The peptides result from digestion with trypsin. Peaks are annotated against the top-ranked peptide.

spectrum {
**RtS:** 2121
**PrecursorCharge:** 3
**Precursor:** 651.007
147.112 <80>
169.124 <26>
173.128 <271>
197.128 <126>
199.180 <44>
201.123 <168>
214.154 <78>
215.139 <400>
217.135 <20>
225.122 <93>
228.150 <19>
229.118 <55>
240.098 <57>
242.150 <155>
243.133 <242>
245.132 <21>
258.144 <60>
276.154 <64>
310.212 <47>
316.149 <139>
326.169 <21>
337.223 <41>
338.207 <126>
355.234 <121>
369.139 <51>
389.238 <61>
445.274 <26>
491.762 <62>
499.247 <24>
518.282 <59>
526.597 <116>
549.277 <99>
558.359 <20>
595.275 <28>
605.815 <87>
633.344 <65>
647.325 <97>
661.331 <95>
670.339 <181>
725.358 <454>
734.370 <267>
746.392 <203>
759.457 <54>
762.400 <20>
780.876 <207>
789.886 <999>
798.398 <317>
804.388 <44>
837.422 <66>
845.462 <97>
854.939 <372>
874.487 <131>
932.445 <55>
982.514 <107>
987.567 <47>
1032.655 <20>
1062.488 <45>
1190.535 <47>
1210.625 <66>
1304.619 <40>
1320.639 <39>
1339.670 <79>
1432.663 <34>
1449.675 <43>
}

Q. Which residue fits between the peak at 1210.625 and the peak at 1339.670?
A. The distance between the peaks is 129.045, which fits the residue mass of glutamate (E), 129.043.

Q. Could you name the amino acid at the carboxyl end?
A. K = lysine.

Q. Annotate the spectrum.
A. 147.112 y1 +K, 276.154 y2 +E, 389.238 y3 +L, 518.282 y4 +E, 647.325 y5 +E, 746.392 y6 +V, 845.462 y7 +V, 982.514 y8 +H, 491.762 y8²⁺, 549.277 y9²⁺ +D, 1210.625 y10 +L, 605.815 y10²⁺, 1339.670 y11 +E, 670.339 y11²⁺, 734.370 y12²⁺ +Q, 798.398 y13²⁺ +Q, 854.939 y14²⁺ +I, 243.133 b2 +EL, 258.144 y2-H2O, 661.331 y11-H2O²⁺, 725.358 y12-H2O²⁺, 789.886 y13-NH3²⁺, 225.122 b2-H2O, 338.207 b3-H2O, 837.422 b7-NH3, 215.139 a2, 214.154 int(IQ-CO), 229.118 int(LD), 242.150 int(IQ), 355.234 int(LIQ), 499.247 int(IQQE)

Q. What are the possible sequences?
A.
- ELIQQELDHVVEELEK (confident, 99%)
Probably co-isolated: SLDLDSIIAEVK/2 at m/z 651.86, with 201.123 b2, 316.149 b3, 759.457 y7, 874.487 y8, 987.567 y9